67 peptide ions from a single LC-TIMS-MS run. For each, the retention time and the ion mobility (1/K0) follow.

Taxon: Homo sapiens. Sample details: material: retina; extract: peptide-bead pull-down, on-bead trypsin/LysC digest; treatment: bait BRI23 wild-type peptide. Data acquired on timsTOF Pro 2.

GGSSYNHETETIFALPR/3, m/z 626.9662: 30.3 min, 1/K0 0.900
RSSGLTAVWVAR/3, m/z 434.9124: 24.2 min, 1/K0 0.779
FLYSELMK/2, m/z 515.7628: 32.1 min, 1/K0 0.890
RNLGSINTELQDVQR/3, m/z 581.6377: 21.8 min, 1/K0 0.805
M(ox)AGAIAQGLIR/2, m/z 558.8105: 22.8 min, 1/K0 0.871
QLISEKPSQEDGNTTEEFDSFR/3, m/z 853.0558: 25.5 min, 1/K0 0.967
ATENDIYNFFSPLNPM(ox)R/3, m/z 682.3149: 41.3 min, 1/K0 0.896
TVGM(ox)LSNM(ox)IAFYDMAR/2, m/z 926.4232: 35.3 min, 1/K0 1.156
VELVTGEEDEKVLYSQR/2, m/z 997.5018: 24.8 min, 1/K0 1.196
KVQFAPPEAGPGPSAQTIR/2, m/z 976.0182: 21.7 min, 1/K0 1.156
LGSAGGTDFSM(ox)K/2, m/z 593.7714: 17.3 min, 1/K0 0.903
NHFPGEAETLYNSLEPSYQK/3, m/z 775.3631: 31.8 min, 1/K0 1.018
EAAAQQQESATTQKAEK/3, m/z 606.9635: 5.4 min, 1/K0 0.877
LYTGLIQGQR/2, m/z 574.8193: 21.9 min, 1/K0 0.902
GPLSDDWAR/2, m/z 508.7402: 21.1 min, 1/K0 0.837
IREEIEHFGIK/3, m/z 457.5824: 18.5 min, 1/K0 0.770
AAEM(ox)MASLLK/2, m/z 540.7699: 31.1 min, 1/K0 0.868
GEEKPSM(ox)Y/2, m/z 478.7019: 10.4 min, 1/K0 0.788
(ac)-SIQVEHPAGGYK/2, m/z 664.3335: 16.1 min, 1/K0 0.969
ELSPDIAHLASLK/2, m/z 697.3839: 31.6 min, 1/K0 1.028
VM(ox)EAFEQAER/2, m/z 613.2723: 18.1 min, 1/K0 0.913
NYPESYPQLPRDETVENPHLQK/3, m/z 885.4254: 22.9 min, 1/K0 1.051
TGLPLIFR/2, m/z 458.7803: 36.7 min, 1/K0 0.802
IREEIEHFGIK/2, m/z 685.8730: 18.5 min, 1/K0 1.006
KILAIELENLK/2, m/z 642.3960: 31.6 min, 1/K0 0.986
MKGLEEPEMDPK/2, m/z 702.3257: 15.5 min, 1/K0 1.017
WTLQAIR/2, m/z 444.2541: 28.1 min, 1/K0 0.792
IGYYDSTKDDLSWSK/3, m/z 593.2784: 24.5 min, 1/K0 0.850
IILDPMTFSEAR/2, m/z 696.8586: 36.3 min, 1/K0 0.992
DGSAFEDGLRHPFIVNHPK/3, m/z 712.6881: 26.0 min, 1/K0 0.970
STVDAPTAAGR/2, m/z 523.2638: 8.3 min, 1/K0 0.814
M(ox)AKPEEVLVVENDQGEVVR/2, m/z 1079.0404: 26.2 min, 1/K0 1.219
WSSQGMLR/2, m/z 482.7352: 18.2 min, 1/K0 0.797
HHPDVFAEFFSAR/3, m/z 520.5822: 34.8 min, 1/K0 0.797
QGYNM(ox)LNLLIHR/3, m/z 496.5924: 30.9 min, 1/K0 0.769
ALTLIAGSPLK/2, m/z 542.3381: 31.5 min, 1/K0 0.873
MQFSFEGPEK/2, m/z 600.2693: 27.6 min, 1/K0 0.889
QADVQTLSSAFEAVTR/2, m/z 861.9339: 37.3 min, 1/K0 1.113
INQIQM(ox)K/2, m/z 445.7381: 11.5 min, 1/K0 0.785
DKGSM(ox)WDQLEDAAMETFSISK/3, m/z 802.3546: 42.1 min, 1/K0 1.029
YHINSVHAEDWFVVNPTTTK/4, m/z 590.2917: 31.5 min, 1/K0 0.908
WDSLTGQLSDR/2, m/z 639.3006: 23.8 min, 1/K0 0.940
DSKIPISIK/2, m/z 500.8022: 20.1 min, 1/K0 0.865
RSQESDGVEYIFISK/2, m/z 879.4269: 29.6 min, 1/K0 1.103
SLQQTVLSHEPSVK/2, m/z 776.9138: 21.5 min, 1/K0 1.056
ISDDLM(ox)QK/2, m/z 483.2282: 9.4 min, 1/K0 0.812
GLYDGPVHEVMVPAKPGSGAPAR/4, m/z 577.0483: 24.1 min, 1/K0 0.937
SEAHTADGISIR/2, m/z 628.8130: 12.0 min, 1/K0 0.944
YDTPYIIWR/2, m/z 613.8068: 35.0 min, 1/K0 0.917
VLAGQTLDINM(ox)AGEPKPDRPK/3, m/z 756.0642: 24.0 min, 1/K0 0.984
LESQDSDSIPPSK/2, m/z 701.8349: 9.9 min, 1/K0 0.967
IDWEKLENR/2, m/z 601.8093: 24.3 min, 1/K0 0.937
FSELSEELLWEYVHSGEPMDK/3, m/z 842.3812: 41.9 min, 1/K0 1.041
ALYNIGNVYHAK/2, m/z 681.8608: 23.0 min, 1/K0 1.043
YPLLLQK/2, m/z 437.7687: 25.8 min, 1/K0 0.797
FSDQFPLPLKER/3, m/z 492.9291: 31.5 min, 1/K0 0.799
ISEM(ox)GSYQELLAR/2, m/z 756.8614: 32.2 min, 1/K0 1.039
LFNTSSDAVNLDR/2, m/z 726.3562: 23.7 min, 1/K0 1.011
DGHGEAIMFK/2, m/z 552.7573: 17.2 min, 1/K0 0.893
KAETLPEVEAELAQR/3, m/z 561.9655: 29.6 min, 1/K0 0.866
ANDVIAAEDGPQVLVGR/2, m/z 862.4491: 29.8 min, 1/K0 1.099
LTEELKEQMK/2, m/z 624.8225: 12.3 min, 1/K0 0.962
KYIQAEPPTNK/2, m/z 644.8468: 9.2 min, 1/K0 0.939
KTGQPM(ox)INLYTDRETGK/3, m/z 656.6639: 15.6 min, 1/K0 0.886
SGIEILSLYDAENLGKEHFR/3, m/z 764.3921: 37.8 min, 1/K0 1.023
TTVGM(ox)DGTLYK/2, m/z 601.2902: 18.8 min, 1/K0 0.907
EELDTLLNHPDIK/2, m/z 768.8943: 29.3 min, 1/K0 1.061